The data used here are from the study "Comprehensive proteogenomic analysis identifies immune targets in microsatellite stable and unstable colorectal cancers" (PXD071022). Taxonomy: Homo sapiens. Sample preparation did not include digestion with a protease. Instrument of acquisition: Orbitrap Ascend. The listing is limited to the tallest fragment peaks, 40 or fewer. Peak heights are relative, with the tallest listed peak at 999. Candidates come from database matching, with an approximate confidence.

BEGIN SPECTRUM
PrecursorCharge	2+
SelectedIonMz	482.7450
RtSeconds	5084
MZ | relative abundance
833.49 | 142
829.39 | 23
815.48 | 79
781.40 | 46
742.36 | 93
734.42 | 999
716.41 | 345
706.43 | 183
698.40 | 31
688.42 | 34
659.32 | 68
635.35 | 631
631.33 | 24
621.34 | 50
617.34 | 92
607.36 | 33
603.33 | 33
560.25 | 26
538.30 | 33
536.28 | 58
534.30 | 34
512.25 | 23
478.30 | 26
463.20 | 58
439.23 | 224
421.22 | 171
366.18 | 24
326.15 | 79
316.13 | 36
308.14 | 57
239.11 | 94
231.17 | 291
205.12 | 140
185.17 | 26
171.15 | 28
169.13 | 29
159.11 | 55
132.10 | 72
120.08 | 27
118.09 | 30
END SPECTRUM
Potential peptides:
#1 FPMSPVTSV | 90%
PTMs: none
Molecular formula: C44H69N9O13S
Calculated monoisotopic mass: 963.4736 Da
Protein match: Leukocyte immunoglobulin-like receptor subfamily B member 4 (LILRB4, Q8NHJ6)
Protein positions: 180-188
Species: Homo sapiens
Residues the ladder does not order: F1-S4
Fragment assignments:
ion	m/z
y1	118.09
imm F	120.08
y2	205.12
b4	463.20
b5	560.25
a6	631.33
b6	659.32
b7-H2O	742.36
b8-H2O	829.39
Probably mixed in: THSLPVVVI/2 at m/z 482.80, with y1 132.10, y2 231.17, b2 239.11, b3 326.15, b4 439.23, b5 536.28, b6 635.35, b7 734.42, b8 833.49